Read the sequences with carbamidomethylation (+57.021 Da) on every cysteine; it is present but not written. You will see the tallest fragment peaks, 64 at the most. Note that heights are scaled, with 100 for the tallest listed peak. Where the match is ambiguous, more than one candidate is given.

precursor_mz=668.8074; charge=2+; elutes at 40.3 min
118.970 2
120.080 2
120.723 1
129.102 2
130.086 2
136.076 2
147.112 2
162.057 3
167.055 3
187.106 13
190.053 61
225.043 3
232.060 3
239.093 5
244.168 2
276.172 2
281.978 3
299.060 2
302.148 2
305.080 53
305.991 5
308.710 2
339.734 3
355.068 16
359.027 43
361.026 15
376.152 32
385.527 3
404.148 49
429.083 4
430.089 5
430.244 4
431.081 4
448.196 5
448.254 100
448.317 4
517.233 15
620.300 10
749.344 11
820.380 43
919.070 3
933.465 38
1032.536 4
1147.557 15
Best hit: [Acetyl]-M[Oxidation]DVIAEGDPGFK
Confidence: very high
Formula: C58H89N13O21S | Monoisotopic mass: 1335.6017 Da | Intensity explained: 75% | Backbone bonds with an ion: 8 of 11
Interpreted peaks:
118.970 2 unknown
120.080 2 imm F
120.723 1 unknown
129.102 2 y1-H2O
130.086 2 y1-NH3
136.076 2 unknown
147.112 2 y1
162.057 3 a1
167.055 3 unknown
187.106 13 unknown
190.053 61 b1
225.043 3 unknown
232.060 3 unknown
239.093 5 unknown
244.168 2 unknown
276.172 2 y2-H2O
281.978 3 unknown
299.060 2 unknown
302.148 2 int. PGF
305.080 53 b2
305.991 5 unknown
308.710 2 unknown
339.734 3 unknown
355.068 16 unknown
359.027 43 unknown
361.026 15 unknown
376.152 32 a3
385.527 3 unknown
404.148 49 b3
429.083 4 unknown
430.089 5 unknown
430.244 4 y4-H2O
431.081 4 unknown
448.196 5 unknown
448.254 100 y4
448.317 4 unknown
517.233 15 b4
620.300 10 y6
749.344 11 y7
820.380 43 y8
919.070 3 unknown
933.465 38 y9
1032.536 4 y10
1147.557 15 y11

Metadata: Material from Homo sapiens was analysed. Fragmentation was done with HCD.